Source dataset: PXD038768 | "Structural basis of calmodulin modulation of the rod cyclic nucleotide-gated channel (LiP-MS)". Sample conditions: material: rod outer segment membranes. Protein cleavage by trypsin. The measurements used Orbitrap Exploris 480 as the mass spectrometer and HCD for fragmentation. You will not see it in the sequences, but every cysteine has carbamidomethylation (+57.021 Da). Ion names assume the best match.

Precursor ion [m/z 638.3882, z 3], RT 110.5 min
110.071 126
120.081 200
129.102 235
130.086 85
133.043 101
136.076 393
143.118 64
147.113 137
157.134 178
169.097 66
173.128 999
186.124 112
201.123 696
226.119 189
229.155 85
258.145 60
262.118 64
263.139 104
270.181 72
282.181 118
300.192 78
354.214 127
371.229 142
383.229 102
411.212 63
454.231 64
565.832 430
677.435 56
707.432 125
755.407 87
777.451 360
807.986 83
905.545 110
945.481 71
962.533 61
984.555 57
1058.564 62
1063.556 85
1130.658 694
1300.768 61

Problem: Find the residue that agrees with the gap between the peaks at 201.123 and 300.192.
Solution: Taking the difference yields 99.069, in agreement with valine (V), residue mass 99.068.

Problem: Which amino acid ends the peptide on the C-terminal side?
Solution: Lysine [K].

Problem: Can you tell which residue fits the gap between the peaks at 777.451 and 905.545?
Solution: Spacing 128.094 -> lysine (K), residue mass 128.095.

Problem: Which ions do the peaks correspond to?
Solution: 147.113 is y1; 454.231 is y4; 777.451 is y7; 905.545 is y8; 1130.658 is y10; 565.832 is y10++; 1300.768 is y12; 707.432 is y13++; 201.123 is b2; 300.192 is b3; 129.102 is y1-H2O; 130.086 is y1-NH3; 282.181 is b3-H2O; 383.229 is b4-H2O; 173.128 is a2; 226.119 is int. PQ; 258.145 is int. ISG; 270.181 is int. VLG; 354.214 is int. PQK; 371.229 is int. TVLG; 677.435 is int. PQKPII; 136.076 is Imm-Y

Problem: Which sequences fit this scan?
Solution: SLVTVLGIPQKPIISGYK (confident)

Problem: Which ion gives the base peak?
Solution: The identity of the m/z 173.128 peak is a2: the first 2 residues (SL), charge 1+, minus CO.